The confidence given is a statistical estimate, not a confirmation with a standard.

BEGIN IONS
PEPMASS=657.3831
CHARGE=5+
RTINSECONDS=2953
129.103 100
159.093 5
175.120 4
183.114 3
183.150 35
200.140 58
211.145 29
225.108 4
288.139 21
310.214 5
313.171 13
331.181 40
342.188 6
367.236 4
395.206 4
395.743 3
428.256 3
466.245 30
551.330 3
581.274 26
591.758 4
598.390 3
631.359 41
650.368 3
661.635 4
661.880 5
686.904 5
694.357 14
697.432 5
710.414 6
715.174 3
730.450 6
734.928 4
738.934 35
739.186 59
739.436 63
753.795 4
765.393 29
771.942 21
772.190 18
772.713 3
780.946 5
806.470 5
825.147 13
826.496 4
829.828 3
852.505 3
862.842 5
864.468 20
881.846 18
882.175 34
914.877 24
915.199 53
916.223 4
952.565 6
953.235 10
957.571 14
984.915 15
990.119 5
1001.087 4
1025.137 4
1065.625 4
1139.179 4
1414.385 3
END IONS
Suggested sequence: AKMPIVGLGTWKSPLGKVKEAVKVAIDAGYR
Match confidence: 99%
Modified residues: none | Monoisotopic mass: 3281.8686 Da | Error: +3.2 ppm | Bond coverage: 18 of 30 | Source protein: Aldo-keto reductase family 1 member B10 (AKR1B10, O60218) | Position in protein: 11-41 | Taxon: Homo sapiens | Neutral mass: 3281.879 Da | Stretches of unproven order: A1-K2, G9-K12, P14-L15, G16-V18, K19-K23, G29-Y30
Annotation: 175.120: y1, 395.206: y3, 466.245: y4, 581.274: y5, 694.357: y6, 765.393: y7, 864.468: y8, 710.414: y13 2+, 852.505: y16 2+, 957.571: y18 2+, 1001.087: y19 2+, 825.147: y23 3+, 862.842: y24 3+, 881.846: y25 3+, 914.877: y26 3+, 952.565: y27 3+, 984.915: y28 3+, 200.140: b2, 331.181: b3, 428.256: b12 3+, 225.108: y4-NH3 2+, 183.114: b2-NH3, 313.171: b3-H2O, 310.214: int. PIV, 342.188: int. MPI, 367.236: int. PIVG, 159.093: immonium W, 882.175: y25 3+ M+1

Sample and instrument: The sample is from Homo sapiens. The digestion used trypsin. Ion dissociation was performed by HCD.